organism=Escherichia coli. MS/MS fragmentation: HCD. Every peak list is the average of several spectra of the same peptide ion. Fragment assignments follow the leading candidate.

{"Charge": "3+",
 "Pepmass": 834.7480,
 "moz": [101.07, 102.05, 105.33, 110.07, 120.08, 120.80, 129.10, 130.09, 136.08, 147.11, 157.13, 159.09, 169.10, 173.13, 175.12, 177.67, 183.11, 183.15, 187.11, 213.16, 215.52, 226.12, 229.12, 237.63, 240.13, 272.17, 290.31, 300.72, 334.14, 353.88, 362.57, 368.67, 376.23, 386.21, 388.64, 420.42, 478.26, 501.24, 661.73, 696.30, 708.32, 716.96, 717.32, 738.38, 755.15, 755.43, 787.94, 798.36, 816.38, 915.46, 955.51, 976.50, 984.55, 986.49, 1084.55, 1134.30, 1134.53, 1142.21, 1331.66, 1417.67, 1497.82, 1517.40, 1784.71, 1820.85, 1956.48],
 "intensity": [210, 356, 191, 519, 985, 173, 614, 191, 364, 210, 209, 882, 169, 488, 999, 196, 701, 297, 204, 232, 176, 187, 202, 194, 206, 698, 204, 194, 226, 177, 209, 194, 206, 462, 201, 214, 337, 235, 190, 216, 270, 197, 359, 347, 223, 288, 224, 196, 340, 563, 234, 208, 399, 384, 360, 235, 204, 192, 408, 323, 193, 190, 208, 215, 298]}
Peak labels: 102.05 imm(E), 120.08 imm(F), 175.12 y1, 272.17 y2, 334.14 internal-FAD, 386.21 y3, 478.26 b9²⁺, 501.24 y4, 717.32 y6, 755.43 b7, 798.36 y7-H2O, 816.38 y7, 915.46 y8, 955.51 b9, 986.49 y9, 1084.55 b10, 1417.67 b13
Candidate: RPLM[Oxidation]GAIAEEFADVAVVTDDNPR, probability 99%
PTMs: oxidation on M4 | Molecular formula: C107H172N30O37S | Explained intensity: 36% | Protein match: UDP-N-acetylmuramoyl-L-alanyl-D-glutamate--2,6-diaminopimelate ligase (murE, P22188) | Protein's organism: Escherichia coli | Order taken from the database: R1-I7, A8-E9, F11-D13, T18-D19